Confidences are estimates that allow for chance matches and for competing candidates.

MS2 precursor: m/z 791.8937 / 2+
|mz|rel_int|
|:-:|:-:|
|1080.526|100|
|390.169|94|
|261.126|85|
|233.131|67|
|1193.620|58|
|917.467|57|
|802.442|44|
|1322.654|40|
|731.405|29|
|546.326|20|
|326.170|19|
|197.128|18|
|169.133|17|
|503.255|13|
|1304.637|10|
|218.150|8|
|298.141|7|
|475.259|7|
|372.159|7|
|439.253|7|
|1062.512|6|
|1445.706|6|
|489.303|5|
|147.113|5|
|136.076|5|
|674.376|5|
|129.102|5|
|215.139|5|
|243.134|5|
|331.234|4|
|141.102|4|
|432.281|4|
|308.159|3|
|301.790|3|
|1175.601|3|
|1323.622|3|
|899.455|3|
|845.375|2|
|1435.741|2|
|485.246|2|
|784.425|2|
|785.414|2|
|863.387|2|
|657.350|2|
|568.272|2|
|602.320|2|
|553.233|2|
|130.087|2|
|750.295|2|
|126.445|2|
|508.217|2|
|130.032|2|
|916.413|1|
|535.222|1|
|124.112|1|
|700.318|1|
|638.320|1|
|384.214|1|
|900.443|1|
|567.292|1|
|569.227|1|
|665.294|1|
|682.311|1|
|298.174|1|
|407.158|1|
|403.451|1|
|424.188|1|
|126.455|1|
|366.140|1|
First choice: M(ox)LEIYDAGQGGTLAK (prob. 99%)
Chemical formula: C68H111N17O24S | Calculated monoisotopic mass: 1581.7709 Da | Mass error: +1.3 ppm | Matched intensity: 91% | Source protein: Uncharacterized protein (SMACR_04390, A0A8S8ZSW1) | Residues: 277-291
Identified fragments: 147.11 y1, 218.15 y2, 331.23 y3, 432.28 y4, 489.30 y5, 546.33 y6, 674.38 y7, 731.41 y8, 802.44 y9, 917.47 y10, 1080.53 y11, 1193.62 y12, 1322.65 y13, 1435.74 y14, 261.13 b2, 390.17 b3, 503.26 b4, 129.10 y1-H2O, 130.09 y1-NH3, 657.35 y7-NH3, 784.43 y9-H2O, 785.41 y9-NH3, 899.46 y10-H2O, 900.44 y10-NH3, 1062.51 y11-H2O, 1175.60 y12-H2O, 1304.64 y13-H2O, 197.13 b2-CH4SO, 326.17 b3-CH4SO, 372.16 b3-H2O, 439.25 b4-CH4SO, 485.25 b4-H2O, 602.32 b5-CH4SO, 233.13 a2, 475.26 a4, 215.14 internal TL, 243.13 internal LE, 407.16 internal YDAG, 136.08 imm. Y

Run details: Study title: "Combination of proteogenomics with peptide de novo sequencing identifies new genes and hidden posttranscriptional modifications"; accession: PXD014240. Organism(s): Sordaria macrospora. Conditions of this sample: strain: R19027 (wild type); genotype: wild type; genome: PRJNA391581; material: mycelium; time: 7 days; medium: BMM liquid medium; method: trypsin digestion, pH 8. The digestion used trypsin.